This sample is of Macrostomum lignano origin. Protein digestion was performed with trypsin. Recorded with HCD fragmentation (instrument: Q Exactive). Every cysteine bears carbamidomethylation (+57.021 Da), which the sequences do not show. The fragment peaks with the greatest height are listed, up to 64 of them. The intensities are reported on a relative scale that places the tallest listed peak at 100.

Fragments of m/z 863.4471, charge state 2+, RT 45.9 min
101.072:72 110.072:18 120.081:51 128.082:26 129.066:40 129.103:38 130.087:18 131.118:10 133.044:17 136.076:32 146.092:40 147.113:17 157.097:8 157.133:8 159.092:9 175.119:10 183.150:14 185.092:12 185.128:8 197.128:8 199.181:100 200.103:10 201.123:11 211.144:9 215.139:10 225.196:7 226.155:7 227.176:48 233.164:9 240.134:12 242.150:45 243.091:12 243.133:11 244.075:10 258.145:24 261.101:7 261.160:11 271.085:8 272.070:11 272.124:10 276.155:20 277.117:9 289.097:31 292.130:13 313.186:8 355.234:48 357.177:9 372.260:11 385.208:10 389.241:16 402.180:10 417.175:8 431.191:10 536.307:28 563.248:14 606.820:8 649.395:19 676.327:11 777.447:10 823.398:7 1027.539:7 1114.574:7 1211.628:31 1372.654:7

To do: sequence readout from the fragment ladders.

The neutral mass of the precursor (m/z 863.4471, 2+) is 1724.880 Da.

y series read C-terminus first; origin at water plus a proton (19.018):
y1 147.113: +128.095 = K
y2 276.155: +129.042 = E
y3 389.241: +113.086 = L/I
y4 536.307: +147.066 = F
y5 649.395: +113.088 = L/I
y6 777.447: +128.052 = Q
y8 1027.539: +250.092 = a gap that may be S + Y (this step gives no order)
y9 1114.574: +87.035 = S
y10 1211.628: +97.054 = P
The last y ion falls 514.26 short of MH+, which corresponds to unidentified residues

b series, N-terminal residue first, counted from a proton (1.007):
b2 227.176: +226.169 = a mass that would fit L/I + L/I
b3 355.234: +128.058 = Q

The complement of y 1211.628 lies 160.03 from b 355.234: C(+57.02)

Result: (226.169 Da)QCPS(250.092 Da)QLFLEK, incomplete where a mass is shown. L is written for L/I.

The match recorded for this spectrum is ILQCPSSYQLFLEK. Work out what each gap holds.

226.169: IL, 226.168 by calculation
250.092: SY, 250.095 by calculation
Its calculated mass is 1724.881 Da, and the precursor gives 1724.880.

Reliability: 99%
Peak assignments: 101.072 -> Q immonium, 120.081 -> F immonium, 129.103 -> y1-H2O, 130.087 -> y1-NH3, 133.044 -> C(cam) immonium, 136.076 -> Y immonium, 147.113 -> y1, 157.097 -> internal-PS-CO, 185.092 -> internal-PS, 199.181 -> a2, 215.139 -> internal-LE-CO, 227.176 -> b2, 233.164 -> internal-LF-CO, 242.150 -> internal-LQ, 243.133 -> internal-LE, 258.145 -> y2-H2O, 261.101 -> internal-QC-CO, 261.160 -> internal-LF, 272.124 -> internal-PSS, 276.155 -> y2, 289.097 -> internal-QC, 292.130 -> internal-YQ, 355.234 -> b3, 389.241 -> y3, 402.180 -> internal-LQC, 536.307 -> y4, 563.248 -> internal-PSSYQ, 649.395 -> y5, 676.327 -> internal-PSSYQL, 777.447 -> y6, 1027.539 -> y8, 1114.574 -> y9, 1211.628 -> y10